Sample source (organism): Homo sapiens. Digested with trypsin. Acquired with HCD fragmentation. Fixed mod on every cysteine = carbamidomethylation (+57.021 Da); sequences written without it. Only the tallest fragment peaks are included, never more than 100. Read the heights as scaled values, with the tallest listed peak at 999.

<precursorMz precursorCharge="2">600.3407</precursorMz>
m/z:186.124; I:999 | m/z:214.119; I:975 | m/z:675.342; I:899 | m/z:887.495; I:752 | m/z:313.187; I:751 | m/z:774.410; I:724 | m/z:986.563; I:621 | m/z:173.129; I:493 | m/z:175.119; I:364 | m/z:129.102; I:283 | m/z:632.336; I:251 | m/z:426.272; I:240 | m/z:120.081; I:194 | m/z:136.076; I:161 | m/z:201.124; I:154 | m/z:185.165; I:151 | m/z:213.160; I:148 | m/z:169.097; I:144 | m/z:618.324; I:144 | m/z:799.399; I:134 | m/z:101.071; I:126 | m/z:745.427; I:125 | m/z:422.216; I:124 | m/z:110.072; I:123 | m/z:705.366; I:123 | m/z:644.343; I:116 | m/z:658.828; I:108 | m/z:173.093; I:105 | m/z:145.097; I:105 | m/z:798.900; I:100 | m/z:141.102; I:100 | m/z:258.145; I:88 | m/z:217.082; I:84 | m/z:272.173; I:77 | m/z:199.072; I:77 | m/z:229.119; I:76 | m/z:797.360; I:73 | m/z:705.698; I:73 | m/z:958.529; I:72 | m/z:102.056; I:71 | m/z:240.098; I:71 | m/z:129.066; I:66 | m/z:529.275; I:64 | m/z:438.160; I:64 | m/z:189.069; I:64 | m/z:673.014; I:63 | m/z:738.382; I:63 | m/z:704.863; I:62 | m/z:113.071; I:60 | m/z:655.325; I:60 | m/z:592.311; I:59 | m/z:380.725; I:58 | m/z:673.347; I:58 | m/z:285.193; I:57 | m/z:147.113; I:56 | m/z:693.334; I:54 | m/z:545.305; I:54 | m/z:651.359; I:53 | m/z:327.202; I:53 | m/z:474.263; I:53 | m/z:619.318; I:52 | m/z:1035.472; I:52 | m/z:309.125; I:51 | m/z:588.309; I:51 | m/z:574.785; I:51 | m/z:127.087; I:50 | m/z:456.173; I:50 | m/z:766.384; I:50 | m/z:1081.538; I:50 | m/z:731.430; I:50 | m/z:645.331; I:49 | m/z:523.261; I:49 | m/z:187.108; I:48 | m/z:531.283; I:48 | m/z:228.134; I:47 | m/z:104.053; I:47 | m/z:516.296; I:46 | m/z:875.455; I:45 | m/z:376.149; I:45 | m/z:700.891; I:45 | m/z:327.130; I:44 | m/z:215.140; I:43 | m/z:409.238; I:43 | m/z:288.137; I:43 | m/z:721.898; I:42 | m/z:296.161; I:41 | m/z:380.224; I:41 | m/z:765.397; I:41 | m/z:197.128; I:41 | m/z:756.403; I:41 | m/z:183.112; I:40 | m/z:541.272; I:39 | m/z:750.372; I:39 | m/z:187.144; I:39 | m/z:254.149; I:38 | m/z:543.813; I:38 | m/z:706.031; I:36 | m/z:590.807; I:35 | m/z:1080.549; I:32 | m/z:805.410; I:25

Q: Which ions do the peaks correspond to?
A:
* 175.119 = y1 +R
* 531.283 = y4 +LQD
* 618.324 = y5 +S
* 675.342 = y6 +G
* 774.410 = y7 +V
* 887.495 = y8 +L
* 986.563 = y9 +V
* 214.119 = b2 +NV
* 313.187 = b3 +V
* 426.272 = b4 +L
* 756.403 = y7-H2O
* 296.161 = b3-NH3
* 186.124 = a2
* 285.193 = a3
* 173.129 = SL-CO internal
* 183.112 = SL-H2O internal
* 185.165 = VL-CO internal
* 201.124 = SL internal
* 213.160 = VL internal
* 258.145 = GSL internal
* 101.071 = imm(Q)

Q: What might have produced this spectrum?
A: NVVLVGSLQDR (99%)

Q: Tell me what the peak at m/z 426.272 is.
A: m/z 426.272 represents b4, namely the first 4 residues (NVVL), charge 1+.

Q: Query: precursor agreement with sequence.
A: The expected m/z is 600.3408, making the error -0.1 ppm.

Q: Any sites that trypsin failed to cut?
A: There are none.

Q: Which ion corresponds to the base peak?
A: The peak at m/z 186.124 belongs to a2, i.e. the first 2 residues (NV), charge 1+, minus CO.